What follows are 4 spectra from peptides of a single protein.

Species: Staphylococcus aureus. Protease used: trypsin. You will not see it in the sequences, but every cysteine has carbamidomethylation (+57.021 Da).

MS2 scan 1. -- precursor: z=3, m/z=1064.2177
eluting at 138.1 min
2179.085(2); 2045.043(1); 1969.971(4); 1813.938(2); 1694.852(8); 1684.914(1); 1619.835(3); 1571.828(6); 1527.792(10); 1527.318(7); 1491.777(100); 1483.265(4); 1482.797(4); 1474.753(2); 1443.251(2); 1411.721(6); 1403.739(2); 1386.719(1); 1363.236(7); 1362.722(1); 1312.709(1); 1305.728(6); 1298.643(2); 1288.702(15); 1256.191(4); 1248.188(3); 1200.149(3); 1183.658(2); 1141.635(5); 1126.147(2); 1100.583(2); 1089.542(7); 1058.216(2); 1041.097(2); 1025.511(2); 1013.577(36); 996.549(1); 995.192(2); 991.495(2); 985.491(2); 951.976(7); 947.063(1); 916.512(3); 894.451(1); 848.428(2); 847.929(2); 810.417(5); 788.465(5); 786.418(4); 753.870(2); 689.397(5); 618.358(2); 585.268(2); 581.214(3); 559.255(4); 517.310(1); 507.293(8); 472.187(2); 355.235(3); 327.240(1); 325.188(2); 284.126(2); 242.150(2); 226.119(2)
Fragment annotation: [(517.310, "y4"), (618.358, "y5"), (689.397, "y6"), (788.465, "y7"), (916.512, "y8"), (1013.577, "y9"), (507.293, "y9 2+"), (1141.635, "y10"), (1288.702, "y11"), (1403.739, "y12"), (1474.753, "y13"), (1571.828, "y14"), (786.418, "y14 2+"), (1684.914, "y15"), (1813.938, "y16"), (1100.583, "y19 2+"), (1256.191, "y22 2+"), (1305.728, "y23 2+"), (1363.236, "y24 2+"), (1443.251, "y25 2+"), (1491.777, "y26 2+"), (1527.318, "y27 2+"), (581.214, "b5"), (991.495, "b9"), (753.870, "b13 2+"), (1619.835, "b14"), (810.417, "b14 2+"), (894.451, "b16 2+"), (951.976, "b17 2+"), (1025.511, "b18 2+"), (1089.542, "b19 2+"), (996.549, "y9-NH3"), (1386.719, "y12-NH3"), (1483.265, "y26-NH3 2+"), (1058.216, "precursor-H2O 3+"), (226.119, "int QP"), (242.150, "int QL"), (284.126, "int PAD"), (325.188, "int PQV"), (472.187, "int PCDV"), (559.255, "int PADFQ"), (585.268, "int PCDVL")]
Possible identities:
- HAPCDVLVVRTEELPADFQPQVATTQLR (near certain)

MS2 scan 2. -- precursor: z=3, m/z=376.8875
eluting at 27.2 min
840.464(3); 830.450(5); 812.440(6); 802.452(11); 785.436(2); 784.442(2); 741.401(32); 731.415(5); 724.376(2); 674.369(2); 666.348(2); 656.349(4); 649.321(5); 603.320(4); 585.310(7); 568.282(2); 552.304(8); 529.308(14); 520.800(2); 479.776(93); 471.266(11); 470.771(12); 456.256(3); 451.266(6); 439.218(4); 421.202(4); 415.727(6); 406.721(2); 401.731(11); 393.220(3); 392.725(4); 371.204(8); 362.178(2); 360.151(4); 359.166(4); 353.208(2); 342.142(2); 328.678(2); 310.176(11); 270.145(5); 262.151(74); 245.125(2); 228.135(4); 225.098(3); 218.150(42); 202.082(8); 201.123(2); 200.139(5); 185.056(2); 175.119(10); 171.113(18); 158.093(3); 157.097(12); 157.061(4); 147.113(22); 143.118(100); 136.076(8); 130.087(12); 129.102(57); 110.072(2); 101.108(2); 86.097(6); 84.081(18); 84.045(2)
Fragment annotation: [(147.113, "y1"), (218.150, "y2"), (603.320, "y5"), (731.415, "y6"), (802.452, "y7"), (401.731, "y7 2+"), (451.266, "y8 2+"), (479.776, "y9 2+"), (529.308, "y10 2+"), (353.208, "y10 3+"), (171.113, "b2"), (228.135, "b3"), (456.256, "b9 2+"), (129.102, "y1-H2O"), (130.087, "y1-NH3"), (201.123, "y2-NH3"), (585.310, "y5-H2O"), (784.442, "y7-H2O"), (392.725, "y7-H2O 2+"), (393.220, "y7-NH3 2+"), (470.771, "y9-H2O 2+"), (471.266, "y9-NH3 2+"), (520.800, "y10-NH3 2+"), (143.118, "a2"), (200.139, "a3"), (157.097, "int VG"), (84.081, "immonium K-NH3"), (101.108, "immonium K")]
Possible identities:
- AVGVAKRNDAK (near certain)

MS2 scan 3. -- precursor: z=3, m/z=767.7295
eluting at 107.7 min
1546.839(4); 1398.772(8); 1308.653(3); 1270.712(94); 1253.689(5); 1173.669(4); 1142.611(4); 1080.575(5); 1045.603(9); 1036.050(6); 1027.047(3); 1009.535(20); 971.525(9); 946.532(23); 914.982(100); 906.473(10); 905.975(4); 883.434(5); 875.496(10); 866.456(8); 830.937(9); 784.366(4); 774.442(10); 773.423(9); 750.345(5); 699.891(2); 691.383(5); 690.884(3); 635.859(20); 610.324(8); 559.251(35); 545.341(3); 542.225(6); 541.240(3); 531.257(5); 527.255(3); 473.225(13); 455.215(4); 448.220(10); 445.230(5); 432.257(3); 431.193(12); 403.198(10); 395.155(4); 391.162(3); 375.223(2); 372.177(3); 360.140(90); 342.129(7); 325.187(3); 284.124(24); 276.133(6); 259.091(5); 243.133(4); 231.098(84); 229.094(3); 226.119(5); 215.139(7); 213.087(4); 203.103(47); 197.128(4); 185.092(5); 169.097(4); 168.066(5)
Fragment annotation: [(432.257, "y3"), (545.341, "y4"), (774.442, "y6"), (875.496, "y7"), (946.532, "y8"), (1045.603, "y9"), (1173.669, "y10"), (1270.712, "y11"), (635.859, "y11 2+"), (1398.772, "y12"), (699.891, "y12 2+"), (773.423, "y13 2+"), (830.937, "y14 2+"), (866.456, "y15 2+"), (914.982, "y16 2+"), (971.525, "y17 2+"), (1036.050, "y18 2+"), (231.098, "b2"), (360.140, "b3"), (473.225, "b4"), (1253.689, "y11-NH3"), (690.884, "y12-H2O 2+"), (691.383, "y12-NH3 2+"), (905.975, "y16-H2O 2+"), (906.473, "y16-NH3 2+"), (1027.047, "y18-H2O 2+"), (213.087, "b2-H2O"), (342.129, "b3-H2O"), (455.215, "b4-H2O"), (203.103, "a2"), (445.230, "a4"), (169.097, "int PA"), (215.139, "int EL-CO"), (226.119, "int QP"), (243.133, "int EL"), (259.091, "int EE"), (276.133, "int FQ"), (284.124, "int PAD"), (325.187, "int PQV"), (372.177, "int EEL"), (391.162, "int DFQ"), (431.193, "int PADF"), (559.251, "int PADFQ")]
Possible identities:
- TEELPADFQPQVATTQLREK (near certain)

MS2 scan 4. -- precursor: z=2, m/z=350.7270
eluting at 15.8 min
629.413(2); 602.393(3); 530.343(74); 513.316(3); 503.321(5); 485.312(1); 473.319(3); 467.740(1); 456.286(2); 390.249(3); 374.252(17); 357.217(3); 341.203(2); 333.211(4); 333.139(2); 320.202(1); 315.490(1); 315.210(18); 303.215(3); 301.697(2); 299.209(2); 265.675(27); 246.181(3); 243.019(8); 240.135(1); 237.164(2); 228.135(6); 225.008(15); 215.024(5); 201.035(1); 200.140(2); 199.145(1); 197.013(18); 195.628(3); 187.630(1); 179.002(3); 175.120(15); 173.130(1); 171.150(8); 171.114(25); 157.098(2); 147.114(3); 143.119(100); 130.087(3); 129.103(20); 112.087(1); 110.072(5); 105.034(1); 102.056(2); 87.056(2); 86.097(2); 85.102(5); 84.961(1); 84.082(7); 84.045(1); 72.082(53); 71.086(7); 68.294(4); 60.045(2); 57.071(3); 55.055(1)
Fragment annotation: [(175.120, "y1"), (303.215, "y2"), (374.252, "y3"), (473.319, "y4"), (237.164, "y4 2+"), (530.343, "y5"), (265.675, "y5 2+"), (629.413, "y6"), (315.210, "y6 2+"), (171.114, "b2"), (228.135, "b3"), (513.316, "y5-NH3"), (143.119, "a2"), (200.140, "a3"), (129.103, "int VG-CO"), (157.098, "int VG"), (299.209, "int VAK"), (72.082, "immonium V"), (84.082, "immonium K-NH3"), (112.087, "immonium R-NH3")]
Possible identities:
- AVGVAKR (near certain)

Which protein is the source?
Putative universal stress protein SAV1710 (SAV1710, Q99TF3).

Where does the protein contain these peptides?
AVGVAKR (24-30), AVGVAKRNDAK (24-34), HAPCDVLVVRTEELPADFQPQVATTQLR (134-161), TEELPADFQPQVATTQLREK (144-163).

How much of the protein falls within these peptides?
41 of the 166 residues, or 25%.